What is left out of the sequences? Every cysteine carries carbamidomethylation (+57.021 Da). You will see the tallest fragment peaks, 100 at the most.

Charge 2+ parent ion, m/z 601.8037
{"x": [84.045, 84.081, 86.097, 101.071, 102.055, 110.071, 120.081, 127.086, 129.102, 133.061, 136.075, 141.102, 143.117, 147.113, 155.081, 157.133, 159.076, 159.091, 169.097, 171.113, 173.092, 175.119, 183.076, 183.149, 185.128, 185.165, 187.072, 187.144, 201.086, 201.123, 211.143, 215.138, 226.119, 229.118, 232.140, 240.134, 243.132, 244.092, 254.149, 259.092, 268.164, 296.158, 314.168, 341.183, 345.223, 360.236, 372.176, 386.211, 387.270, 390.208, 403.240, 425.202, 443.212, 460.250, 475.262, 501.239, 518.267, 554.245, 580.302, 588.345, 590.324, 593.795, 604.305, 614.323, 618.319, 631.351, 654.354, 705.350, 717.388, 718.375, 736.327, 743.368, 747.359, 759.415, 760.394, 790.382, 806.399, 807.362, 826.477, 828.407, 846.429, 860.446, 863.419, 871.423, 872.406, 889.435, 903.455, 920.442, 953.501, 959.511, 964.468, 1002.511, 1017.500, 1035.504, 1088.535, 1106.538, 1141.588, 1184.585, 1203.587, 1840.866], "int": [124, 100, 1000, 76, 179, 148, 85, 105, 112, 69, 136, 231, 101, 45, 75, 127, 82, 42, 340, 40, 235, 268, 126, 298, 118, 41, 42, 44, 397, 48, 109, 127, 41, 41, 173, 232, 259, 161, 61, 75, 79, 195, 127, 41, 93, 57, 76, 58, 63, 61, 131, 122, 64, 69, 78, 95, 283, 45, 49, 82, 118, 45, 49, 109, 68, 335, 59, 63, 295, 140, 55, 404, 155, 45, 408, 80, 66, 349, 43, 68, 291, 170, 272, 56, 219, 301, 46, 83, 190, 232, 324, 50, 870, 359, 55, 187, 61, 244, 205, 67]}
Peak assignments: 175.119 y1 | 390.208 y4 | 618.319 y6 | 747.359 y7 | 860.446 y8 | 959.511 y9 | 244.092 b3 | 84.045 imm E-H2O | 86.097 imm L/I | 102.055 imm E
Best hit: GGEVIELDSGAR, probability 90%
PTMs: none
Molecular formula: C49H83N15O20
Calculated mass: 1201.5939 Da
Share of listed intensity explained: 16%
Bonds covered: 6 of 11
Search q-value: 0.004
From protein: Dihydro-heme d1 dehydrogenase (nirN, Q9I609)
Precursor neutral mass: 1201.593 Da

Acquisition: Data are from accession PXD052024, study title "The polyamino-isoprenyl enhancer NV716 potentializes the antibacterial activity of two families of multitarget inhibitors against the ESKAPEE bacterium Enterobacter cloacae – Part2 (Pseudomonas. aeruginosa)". The sample under study is from Pseudomonas aeruginosa BWHPSA046. Recorded for this sample: strain: PAO1; material: total cell lysate; extract: streptavidin enrichment of desthiobiotin-clicked proteins. Protein digestion was performed with trypsin. Recorded on Q Exactive Plus. Multiply charged fragments may be listed at their singly charged m/z, since the data were charge-deconvoluted.